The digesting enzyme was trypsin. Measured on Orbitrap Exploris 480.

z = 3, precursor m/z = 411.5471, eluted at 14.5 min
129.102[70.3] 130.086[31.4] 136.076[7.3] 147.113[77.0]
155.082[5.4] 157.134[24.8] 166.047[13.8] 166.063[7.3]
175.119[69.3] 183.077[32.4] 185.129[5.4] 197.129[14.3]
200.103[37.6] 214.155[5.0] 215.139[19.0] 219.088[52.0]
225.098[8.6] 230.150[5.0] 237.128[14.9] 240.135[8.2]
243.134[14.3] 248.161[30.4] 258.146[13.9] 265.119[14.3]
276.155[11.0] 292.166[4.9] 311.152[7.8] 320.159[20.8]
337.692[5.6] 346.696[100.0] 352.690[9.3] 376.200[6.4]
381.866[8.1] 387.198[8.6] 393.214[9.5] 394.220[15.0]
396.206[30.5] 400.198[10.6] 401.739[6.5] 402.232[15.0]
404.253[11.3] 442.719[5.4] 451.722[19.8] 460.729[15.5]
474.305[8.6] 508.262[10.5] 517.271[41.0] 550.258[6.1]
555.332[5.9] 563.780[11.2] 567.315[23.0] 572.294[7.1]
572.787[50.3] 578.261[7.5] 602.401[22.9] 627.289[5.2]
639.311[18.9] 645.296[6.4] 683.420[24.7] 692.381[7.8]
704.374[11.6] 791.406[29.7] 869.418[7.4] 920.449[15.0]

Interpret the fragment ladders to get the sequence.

The uncharged mass of the precursor at m/z 411.5471 (3+) is 1231.619 Da.

From a start of water plus a proton (19.018), the y ions read from the C-terminal end:
y1 147.113: +128.095 = K
y2 276.155: +129.042 = E
y3 404.253: +128.098 = K
y4 567.315: +163.062 = Y
y5 704.374: +137.059 = H
y6 791.406: +87.032 = S
y7 920.449: +129.043 = E
Gap from the last y ion to MH+: 312.18 = unidentified residues

Together the steps give {312.18}ESHYKEK, with each open stretch written as its mass.

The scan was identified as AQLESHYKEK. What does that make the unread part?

- AQL: calculated 312.180, observed 312.18
The peptide's calculated mass is 1231.620 Da.

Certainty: very high, 99%
Labelled peaks:
m/z 129.102: y1-H2O
m/z 130.086: y1-NH3
m/z 136.076: imm Y
m/z 147.113: y1
m/z 183.077: b2-NH3
m/z 200.103: b2
m/z 215.139: int LE-CO
m/z 225.098: int SH
m/z 243.134: int LE
m/z 258.146: y2-H2O
m/z 276.155: y2
m/z 292.166: int YK
m/z 352.690: y5^2
m/z 387.198: y6-H2O^2
m/z 396.206: y6^2
m/z 404.253: y3
m/z 451.722: y7-H2O^2
m/z 460.729: y7^2
m/z 508.262: y8-H2O^2
m/z 517.271: y8^2
m/z 567.315: y4
m/z 572.294: y9-H2O^2
m/z 572.787: y9-NH3^2
m/z 704.374: y5
m/z 791.406: y6
m/z 920.449: y7